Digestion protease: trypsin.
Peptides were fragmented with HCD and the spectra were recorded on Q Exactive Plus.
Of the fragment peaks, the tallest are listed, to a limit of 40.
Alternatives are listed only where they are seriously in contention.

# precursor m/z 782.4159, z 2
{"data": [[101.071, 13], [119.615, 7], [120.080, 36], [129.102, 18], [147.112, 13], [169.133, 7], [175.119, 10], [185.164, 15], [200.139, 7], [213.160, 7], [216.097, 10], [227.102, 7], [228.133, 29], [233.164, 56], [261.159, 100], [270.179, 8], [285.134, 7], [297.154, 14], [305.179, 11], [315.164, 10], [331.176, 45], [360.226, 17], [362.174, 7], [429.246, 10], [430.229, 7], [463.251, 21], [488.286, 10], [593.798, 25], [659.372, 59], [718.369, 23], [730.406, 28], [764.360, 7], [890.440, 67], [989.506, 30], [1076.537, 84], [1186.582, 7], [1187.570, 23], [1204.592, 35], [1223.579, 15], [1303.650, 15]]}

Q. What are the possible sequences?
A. FLVQSVC(cam)APVGTSAK
Estimated confidence: 0.99

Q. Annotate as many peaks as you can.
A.
  147.112 y1
  305.179 y3
  463.251 y5
  659.372 y7
  730.406 y8
  890.440 y9
  989.506 y10
  1076.537 y11
  1204.592 y12
  1303.650 y13
  261.159 b2
  360.226 b3
  488.286 b4
  129.102 y1-H2O
  200.139 y2-H2O
  1186.582 y12-H2O
  1187.570 y12-NH3
  593.798 y12-H2O++
  233.164 a2
  185.164 internal LV-CO
  213.160 internal LV
  216.097 internal QS
  228.133 internal VQ
  297.154 internal VQS-H2O
  315.164 internal VQS
  101.071 immonium Q
  120.080 immonium F

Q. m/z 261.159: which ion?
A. m/z 261.159 represents b2, namely the first 2 residues (FL), charge 1+.

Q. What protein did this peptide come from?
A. MSP domain-containing protein (AXG93_3005s1240, A0A176WLE5), residues 88 to 102.

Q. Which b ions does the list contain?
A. b2, b3 and b4.

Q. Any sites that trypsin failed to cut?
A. None were missed.